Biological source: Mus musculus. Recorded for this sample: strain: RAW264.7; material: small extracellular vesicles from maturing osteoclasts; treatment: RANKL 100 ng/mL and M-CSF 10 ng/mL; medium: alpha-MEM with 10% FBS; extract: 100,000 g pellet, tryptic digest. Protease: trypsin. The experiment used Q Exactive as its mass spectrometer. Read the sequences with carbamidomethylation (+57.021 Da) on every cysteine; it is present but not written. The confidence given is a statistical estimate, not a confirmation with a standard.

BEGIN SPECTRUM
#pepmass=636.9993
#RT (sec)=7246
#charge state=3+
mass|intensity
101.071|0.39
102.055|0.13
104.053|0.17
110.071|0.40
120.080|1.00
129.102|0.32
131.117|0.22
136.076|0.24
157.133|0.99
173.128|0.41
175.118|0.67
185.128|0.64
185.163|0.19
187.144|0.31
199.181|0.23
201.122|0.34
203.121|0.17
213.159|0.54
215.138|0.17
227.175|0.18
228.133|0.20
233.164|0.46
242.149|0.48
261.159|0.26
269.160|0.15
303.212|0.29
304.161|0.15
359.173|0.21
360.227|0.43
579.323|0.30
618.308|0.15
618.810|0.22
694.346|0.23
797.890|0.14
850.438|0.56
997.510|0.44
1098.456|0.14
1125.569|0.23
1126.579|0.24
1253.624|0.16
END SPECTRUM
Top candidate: ALLQMVQQFGVDFEKR
Posterior probability: 90%
Theoretical neutral mass: 1907.9928 Da
Bond coverage: 9 of 15
From protein: Dynamin-2 (Dnm2, P39054)
Protein positions: 328-343
Species: Mus musculus
Observed mass: 1907.976 Da
Order taken from the database: A1-L2, L3-V6, G10-V11, F13-E14
Fragment ions:
175.118,y1
303.212,y2
579.323,y4
694.346,y5
850.438,y7
997.510,y8
1125.569,y9
1253.624,y10
185.128,b2
618.308,y10-H2O++
618.810,y10-NH3++
797.890,y13-NH3++
157.133,a2
199.181,int LL-CO
227.175,int LL
228.133,int VQ
242.149,int LQ
359.173,int QMV
101.071,Imm-Q
102.055,Imm-E
104.053,Imm-M
120.080,Imm-F
1126.579,y9 13C